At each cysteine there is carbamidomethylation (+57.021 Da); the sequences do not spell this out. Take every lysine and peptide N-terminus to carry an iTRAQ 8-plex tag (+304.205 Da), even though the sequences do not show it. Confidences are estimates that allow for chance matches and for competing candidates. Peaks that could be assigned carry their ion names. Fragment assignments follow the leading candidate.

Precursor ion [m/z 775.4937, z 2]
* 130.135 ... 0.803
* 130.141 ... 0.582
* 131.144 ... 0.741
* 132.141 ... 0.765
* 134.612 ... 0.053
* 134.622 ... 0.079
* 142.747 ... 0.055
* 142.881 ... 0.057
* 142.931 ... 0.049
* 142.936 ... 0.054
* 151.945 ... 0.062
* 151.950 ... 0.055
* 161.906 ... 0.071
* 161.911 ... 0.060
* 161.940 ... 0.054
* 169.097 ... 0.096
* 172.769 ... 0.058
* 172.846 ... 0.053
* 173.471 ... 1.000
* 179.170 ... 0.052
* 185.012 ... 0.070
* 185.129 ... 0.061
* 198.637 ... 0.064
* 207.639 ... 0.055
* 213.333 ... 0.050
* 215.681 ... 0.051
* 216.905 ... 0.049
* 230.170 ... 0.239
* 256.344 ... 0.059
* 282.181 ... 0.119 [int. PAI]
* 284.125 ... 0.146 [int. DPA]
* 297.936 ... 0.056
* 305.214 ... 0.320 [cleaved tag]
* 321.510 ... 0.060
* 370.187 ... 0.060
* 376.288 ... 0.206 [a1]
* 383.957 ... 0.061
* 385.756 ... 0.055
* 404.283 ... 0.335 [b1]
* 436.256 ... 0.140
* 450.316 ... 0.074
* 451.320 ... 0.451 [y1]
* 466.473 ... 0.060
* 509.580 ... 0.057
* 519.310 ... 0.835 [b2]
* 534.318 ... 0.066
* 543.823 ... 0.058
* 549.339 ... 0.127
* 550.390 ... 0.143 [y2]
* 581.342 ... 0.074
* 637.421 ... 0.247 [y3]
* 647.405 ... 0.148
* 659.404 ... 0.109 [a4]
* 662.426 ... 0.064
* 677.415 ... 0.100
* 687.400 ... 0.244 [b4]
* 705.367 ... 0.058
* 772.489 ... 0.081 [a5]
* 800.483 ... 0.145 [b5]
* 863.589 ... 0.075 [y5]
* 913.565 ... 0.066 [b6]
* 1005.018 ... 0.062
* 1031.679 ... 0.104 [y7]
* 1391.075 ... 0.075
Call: VDPAILSVK [near certain]
Modified residues: only the fixed ones
Chemical formula: C57[13C]14H124N16[15N]2O19
Calculated monoisotopic mass: 1548.9701 Da
Error: +1.8 ppm
Intensity explained: 34%
Protein match: Large ribosomal subunit protein uL2m (RML2, P32611)
Precursor neutral mass: 1548.973 Da

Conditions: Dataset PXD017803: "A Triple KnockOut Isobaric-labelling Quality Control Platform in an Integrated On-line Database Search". The sample was obtained from Saccharomyces cerevisiae. Yeast digests labelled with TMTpro following the SL-TMT protocol; analysed on Orbitrap Fusion/Fusion Lumos by real-time search SPS-MS3 or high-resolution MS2. Cleaved with trypsin. Which fragmentation method? HCD.